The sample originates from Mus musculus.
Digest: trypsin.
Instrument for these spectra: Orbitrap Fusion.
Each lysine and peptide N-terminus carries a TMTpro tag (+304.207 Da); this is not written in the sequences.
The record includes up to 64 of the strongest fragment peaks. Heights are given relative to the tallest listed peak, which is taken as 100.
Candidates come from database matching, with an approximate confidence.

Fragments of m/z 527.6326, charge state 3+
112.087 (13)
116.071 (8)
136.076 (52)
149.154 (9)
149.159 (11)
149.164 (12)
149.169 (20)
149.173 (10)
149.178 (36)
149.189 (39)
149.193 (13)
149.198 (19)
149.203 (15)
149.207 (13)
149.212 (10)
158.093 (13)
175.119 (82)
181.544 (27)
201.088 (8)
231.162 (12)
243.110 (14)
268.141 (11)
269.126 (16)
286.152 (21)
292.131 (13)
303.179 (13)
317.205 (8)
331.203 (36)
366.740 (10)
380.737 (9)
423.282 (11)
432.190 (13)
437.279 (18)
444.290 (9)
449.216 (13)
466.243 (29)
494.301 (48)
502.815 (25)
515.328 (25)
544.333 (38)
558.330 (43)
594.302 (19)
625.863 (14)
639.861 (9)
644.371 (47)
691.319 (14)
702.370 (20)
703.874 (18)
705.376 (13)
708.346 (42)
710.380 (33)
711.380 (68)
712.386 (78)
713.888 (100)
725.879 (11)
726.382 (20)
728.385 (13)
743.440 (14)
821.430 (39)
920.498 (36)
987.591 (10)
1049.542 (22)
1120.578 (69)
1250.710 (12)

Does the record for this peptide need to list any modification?
No reportable modification.

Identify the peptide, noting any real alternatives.
1) RAEVLNQYQR, 99%

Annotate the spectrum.
112.087 (Imm-R-NH3), 136.076 (Imm-Y), 158.093 (y1-NH3), 175.119 (y1), 201.088 (internal AE), 231.162 (b1^2), 243.110 (internal NQ), 286.152 (y2-NH3), 292.131 (internal QY), 303.179 (y2), 331.203 (b3^2), 380.737 (b4^2), 437.279 (b5^2), 449.216 (y3-NH3), 466.243 (y3), 494.301 (b6^2), 515.328 (b2-NH3), 558.330 (b7^2), 594.302 (y4), 639.861 (b8^2), 644.371 (b3-NH3), 691.319 (y5-NH3), 708.346 (y5), 743.440 (b4-NH3), 821.430 (y6), 920.498 (y7), 987.591 (b6), 1049.542 (y8), 1120.578 (y9)